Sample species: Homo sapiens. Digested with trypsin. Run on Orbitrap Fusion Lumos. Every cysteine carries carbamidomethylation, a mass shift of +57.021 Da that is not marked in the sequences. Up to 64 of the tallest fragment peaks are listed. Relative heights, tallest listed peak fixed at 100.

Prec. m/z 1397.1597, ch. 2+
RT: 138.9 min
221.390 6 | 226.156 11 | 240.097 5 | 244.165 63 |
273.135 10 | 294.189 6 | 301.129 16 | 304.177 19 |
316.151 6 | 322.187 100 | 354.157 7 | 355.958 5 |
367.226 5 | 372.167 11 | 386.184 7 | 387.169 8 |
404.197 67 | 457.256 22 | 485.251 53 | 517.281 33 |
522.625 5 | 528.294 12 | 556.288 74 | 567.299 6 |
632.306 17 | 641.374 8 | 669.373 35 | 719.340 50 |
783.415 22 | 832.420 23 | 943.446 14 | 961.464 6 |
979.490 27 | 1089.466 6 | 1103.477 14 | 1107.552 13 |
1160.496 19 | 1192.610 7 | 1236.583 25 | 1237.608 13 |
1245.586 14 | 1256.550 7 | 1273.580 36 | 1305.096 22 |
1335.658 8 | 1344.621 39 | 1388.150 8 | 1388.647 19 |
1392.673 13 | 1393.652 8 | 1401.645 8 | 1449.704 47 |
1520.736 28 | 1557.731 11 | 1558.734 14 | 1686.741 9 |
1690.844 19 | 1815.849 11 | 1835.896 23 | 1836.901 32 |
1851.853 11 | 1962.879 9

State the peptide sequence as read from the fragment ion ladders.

Precursor at m/z 1397.1597 and 2+, hence neutral mass 2792.305 Da.

Stepping through the y ions from the C-terminus, beginning from water plus a proton (19.018):
y2 244.165: +225.147 = a gap that may be K + P (this step gives no order)
y3 404.197: +160.032 = C(+57.02)
y4 517.281: +113.084 = L/I
y5 632.306: +115.025 = D
y6 719.340: +87.034 = S
y7 832.420: +113.080 = L/I
y8 979.490: +147.070 = F
y9 1107.552: +128.062 = Q
y10 1236.583: +129.031 = E
y11 1335.658: +99.075 = V
y12 1392.673: +57.015 = G
y13 1449.704: +57.031 = G
y14 1520.736: +71.032 = A
y16 1690.844: +170.108 = a gap that may be A + V, or G + L/I (this step gives no order)
From the last y ion to the intact peptide (MH+): 1102.47 = a gap, left open

Beginning at a proton (1.007), read the b ions from the N-terminus:
b? 322.187: +321.180 = a gap, left open
b? 485.251: +163.064 = Y
b? 556.288: +71.037 = A
b? 669.373: +113.085 = L/I
b? 783.415: +114.042 = N
b? 943.446: +160.031 = C(+57.02)
b? 1103.477: +160.031 = C(+57.02)
b? 1160.496: +57.019 = G
b? 1273.580: +113.084 = L/I
b? 1344.621: +71.041 = A
b? 1401.645: +57.024 = G
b? 1557.731: +156.086 = a gap that may be R, or G + V (this step gives no order)

Together the steps give <gap 321.180>YALNCCGLAGGVEQFLSDLC<gap 225.147>, with each open stretch written as its mass. I and L are not distinguished.

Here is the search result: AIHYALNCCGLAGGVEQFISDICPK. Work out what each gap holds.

The gap of 321.180 is AIH, calculated 321.180.
The gap of 225.147 is PK, calculated 225.148.
Its calculated mass is 2792.308 Da, and the precursor gives 2792.305.

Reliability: 0.99
Annotated peaks: [(322.187, "b3"), (556.288, "b5"), (404.197, "y3"), (244.165, "y2"), (485.251, "b4"), (719.340, "y6"), (1449.704, "y13"), (1344.621, "b12"), (1273.580, "b11"), (669.373, "b6"), (517.281, "y4"), (1520.736, "y14"), (979.490, "y8"), (1236.583, "y10"), (832.420, "y7"), (457.256, "a4"), (1305.096, "y23^2+"), (783.415, "b7"), (1160.496, "b10"), (304.177, "b3-18"), (1388.647, "precursor-17^2+"), (1690.844, "y16"), (632.306, "y5"), (301.129, "internal HY"), (1103.477, "b9"), (1558.734, "b15 iso1"), (1245.586, "a11"), (943.446, "b8"), (1107.552, "y9"), (1392.673, "y12"), (528.294, "a5"), (1557.731, "b15"), (226.156, "y2-18"), (372.167, "internal HYA"), (273.135, "internal HY-28"), (387.169, "y3-17"), (641.374, "a6"), (1401.645, "b13"), (1335.658, "y11"), (1388.150, "precursor-18^2+"), (386.184, "y3-18"), (1256.550, "b11-17"), (316.151, "internal ISD"), (294.189, "a3")]